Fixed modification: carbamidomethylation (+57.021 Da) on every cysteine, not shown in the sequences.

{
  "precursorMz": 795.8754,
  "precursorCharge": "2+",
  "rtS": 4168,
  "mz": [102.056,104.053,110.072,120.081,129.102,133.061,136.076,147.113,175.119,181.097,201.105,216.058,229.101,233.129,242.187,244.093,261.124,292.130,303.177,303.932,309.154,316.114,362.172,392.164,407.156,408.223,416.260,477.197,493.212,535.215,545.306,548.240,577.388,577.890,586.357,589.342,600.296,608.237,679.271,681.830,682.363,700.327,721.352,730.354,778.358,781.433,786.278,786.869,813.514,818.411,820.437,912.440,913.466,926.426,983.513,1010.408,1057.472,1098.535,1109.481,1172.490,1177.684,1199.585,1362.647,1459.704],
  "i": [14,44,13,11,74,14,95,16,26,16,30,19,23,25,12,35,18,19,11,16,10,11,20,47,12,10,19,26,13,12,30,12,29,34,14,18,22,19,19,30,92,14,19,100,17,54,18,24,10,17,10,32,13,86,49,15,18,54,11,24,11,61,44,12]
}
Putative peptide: MPYTDAMVHEIQR [99%]
PTMs: none | Elemental formula: C68H107N19O21S2 | Calculated monoisotopic mass: 1589.7330 Da | Matched intensity: 61% | Cleavages seen: 12 of 12 | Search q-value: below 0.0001 | Protein match: Cytochrome P450 2C55 (Cyp2c55, Q9D816) | Taxon: Mus musculus | Precursor neutral mass: 1589.736 Da
Fragment annotation:
y1 +R: 175.12
y2 +Q: 303.18
y3 +I: 416.26
y4 +E: 545.31
y5 +H: 682.36
y6 +V: 781.43
y8 +AM: 983.51
y9 +D: 1098.54
y10 +T: 1199.59
y10²⁺: 600.30
y11 +Y: 1362.65
y11²⁺: 681.83
y12 +P: 1459.70
y12²⁺: 730.35
b2 +MP: 229.10
b3 +Y: 392.16
b4 +T: 493.21
b5 +D: 608.24
b6 +A: 679.27
y12-H2O²⁺: 721.35
a2: 201.11
parent-H2O²⁺: 786.87
int(PY-CO): 233.13
int(PY): 261.12
int(PYT): 362.17
int(PYTD): 477.20
int(PYTDA): 548.24
imm. E: 102.06
imm. M: 104.05
imm. H: 110.07
imm. Y: 136.08

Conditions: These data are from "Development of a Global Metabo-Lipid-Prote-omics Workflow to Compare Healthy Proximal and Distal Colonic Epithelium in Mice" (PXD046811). Sample origin: Mus musculus. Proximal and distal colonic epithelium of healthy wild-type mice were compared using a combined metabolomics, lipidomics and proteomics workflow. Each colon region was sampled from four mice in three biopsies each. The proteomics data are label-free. Sample conditions: genotype: wild type; health: healthy. Protease used: trypsin. Fragmentation was carried out by HCD, with Q Exactive HF-X as the instrument.